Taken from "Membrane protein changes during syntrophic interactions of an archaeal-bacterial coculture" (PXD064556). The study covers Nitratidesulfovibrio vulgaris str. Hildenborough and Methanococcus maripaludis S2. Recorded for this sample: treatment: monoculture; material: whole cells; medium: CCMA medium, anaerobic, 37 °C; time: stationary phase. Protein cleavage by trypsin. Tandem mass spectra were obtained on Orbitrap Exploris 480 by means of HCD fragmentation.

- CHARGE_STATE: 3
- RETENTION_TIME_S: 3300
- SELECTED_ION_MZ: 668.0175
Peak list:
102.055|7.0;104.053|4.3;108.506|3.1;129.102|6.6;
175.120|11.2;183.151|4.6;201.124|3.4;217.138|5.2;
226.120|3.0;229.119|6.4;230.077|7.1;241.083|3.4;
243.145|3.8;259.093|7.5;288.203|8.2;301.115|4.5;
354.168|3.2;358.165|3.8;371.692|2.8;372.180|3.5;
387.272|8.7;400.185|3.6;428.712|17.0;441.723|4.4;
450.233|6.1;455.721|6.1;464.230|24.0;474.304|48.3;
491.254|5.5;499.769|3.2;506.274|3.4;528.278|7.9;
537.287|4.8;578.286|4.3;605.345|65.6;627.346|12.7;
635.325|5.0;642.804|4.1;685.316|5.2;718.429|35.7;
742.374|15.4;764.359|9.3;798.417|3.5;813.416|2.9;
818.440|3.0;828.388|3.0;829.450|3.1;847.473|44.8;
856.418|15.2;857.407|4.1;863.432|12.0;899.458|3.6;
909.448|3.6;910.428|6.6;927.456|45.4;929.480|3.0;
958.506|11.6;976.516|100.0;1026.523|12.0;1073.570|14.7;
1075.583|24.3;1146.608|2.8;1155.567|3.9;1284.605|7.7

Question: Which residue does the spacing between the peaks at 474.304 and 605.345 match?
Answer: gap=131.041; residue=methionine (M); residue mass=131.040

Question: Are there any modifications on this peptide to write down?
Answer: Yes, the peptide is modified: deamidation on N3.

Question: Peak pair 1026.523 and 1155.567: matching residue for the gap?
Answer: The spacing comes out at 129.044. That corresponds to glutamate (E), residue mass 129.043.

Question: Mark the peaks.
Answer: 175.120: y1, 288.203: y2, 387.272: y3, 474.304: y4, 605.345: y5, 718.429: y6, 847.473: y7, 976.516: y8, 1075.583: y9, 243.145: b2, 528.278: b5, 627.346: b6, 742.374: b7, 371.692: b7++, 856.418: b8, 428.712: b8++, 927.456: b9, 464.230: b9++, 1026.523: b10, 1155.567: b11, 578.286: b11++, 1284.605: b12, 642.804: b12++, 958.506: y8-H2O, 226.120: b2-NH3, 909.448: b9-H2O, 910.428: b9-NH3, 455.721: b9-NH3++, 899.458: a9, 201.124: int VE-CO, 229.119: int VE, 230.077: int DN, 241.083: int EE-H2O, 259.093: int EE, 301.115: int DNA, 354.168: int EEL-H2O, 358.165: int VEE, 372.180: int EEL, 400.185: int VDNA, 102.055: imm(E), 104.053: imm(M)

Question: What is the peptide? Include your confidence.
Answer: NKN(+0.98)GLVDNAVEELMSVLR
Confidence: 0.90
Competing matches: none

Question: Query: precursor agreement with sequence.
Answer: The error is +5.3 ppm relative to the theoretical m/z of 668.0140.

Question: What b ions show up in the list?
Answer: b2, b5, b6, b7, b8, b9, b10, b11 and b12.

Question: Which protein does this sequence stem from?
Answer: Adenylate kinase (adkA, Q6LYG0, Methanococcus maripaludis), residues 175 to 192.